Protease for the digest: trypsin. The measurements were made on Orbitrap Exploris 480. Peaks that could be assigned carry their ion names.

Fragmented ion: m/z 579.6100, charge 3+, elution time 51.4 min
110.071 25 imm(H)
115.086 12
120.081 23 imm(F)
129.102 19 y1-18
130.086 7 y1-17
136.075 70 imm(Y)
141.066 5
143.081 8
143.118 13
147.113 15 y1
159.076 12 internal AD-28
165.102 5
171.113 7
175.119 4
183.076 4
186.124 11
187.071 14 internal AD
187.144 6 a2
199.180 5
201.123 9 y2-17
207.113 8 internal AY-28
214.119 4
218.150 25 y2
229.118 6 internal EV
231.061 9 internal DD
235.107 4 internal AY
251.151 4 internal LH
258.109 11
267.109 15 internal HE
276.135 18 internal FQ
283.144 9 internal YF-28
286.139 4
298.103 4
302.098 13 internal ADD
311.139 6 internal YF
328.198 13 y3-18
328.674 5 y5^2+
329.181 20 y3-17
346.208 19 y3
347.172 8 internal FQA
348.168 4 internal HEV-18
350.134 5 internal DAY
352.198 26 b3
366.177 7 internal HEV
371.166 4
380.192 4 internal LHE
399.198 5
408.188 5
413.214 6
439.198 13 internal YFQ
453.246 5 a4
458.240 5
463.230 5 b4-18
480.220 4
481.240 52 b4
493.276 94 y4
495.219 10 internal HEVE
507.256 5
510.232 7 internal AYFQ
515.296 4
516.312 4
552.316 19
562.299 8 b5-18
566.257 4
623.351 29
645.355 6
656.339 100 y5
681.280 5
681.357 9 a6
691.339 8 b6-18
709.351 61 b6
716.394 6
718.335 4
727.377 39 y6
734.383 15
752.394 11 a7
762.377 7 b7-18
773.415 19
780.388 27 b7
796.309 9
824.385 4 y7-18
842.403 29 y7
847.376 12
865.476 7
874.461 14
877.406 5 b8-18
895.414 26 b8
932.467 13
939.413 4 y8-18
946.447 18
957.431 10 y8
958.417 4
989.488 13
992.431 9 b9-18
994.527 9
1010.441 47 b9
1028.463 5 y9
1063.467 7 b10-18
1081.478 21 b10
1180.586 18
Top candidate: TLHEVEADDAYFQAK
Assignment confidence: 99%
Chemical formula: C77H113N19O27; Precursor mass error: +1.6 ppm; Order taken from the database: T1-H3, V5-E6